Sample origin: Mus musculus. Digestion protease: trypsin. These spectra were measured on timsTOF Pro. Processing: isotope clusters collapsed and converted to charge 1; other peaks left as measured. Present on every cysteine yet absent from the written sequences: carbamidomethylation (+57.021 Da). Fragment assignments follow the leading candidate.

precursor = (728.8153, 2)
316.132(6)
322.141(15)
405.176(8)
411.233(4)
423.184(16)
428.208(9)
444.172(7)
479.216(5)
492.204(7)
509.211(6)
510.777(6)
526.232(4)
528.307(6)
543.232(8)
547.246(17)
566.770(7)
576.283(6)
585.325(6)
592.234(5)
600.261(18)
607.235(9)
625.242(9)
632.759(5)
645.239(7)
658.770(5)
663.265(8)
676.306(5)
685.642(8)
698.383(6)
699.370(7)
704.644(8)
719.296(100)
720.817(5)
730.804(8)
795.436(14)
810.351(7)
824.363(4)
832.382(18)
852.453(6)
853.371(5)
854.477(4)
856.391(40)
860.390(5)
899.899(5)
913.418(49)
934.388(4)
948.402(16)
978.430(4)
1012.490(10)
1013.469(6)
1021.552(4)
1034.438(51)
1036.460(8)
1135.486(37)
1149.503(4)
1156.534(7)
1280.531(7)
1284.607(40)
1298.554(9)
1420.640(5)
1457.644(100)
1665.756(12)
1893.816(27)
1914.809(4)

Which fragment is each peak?
m/z 547.246: y4+
m/z 719.296: y6+
m/z 832.382: y7+
m/z 1034.438: y9+
m/z 1135.486: y10+
m/z 1298.554: y11+
m/z 322.141: b3+
m/z 423.184: b4+
m/z 625.242: b6+
m/z 645.239: y5-NH3+
m/z 509.211: y9-NH3++
m/z 1280.531: y11-H2O+
m/z 405.176: b4-H2O+
m/z 492.204: b5-H2O+
m/z 607.235: b6-H2O+

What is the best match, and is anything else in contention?
SAYTSDLGDENER (confidence 99%)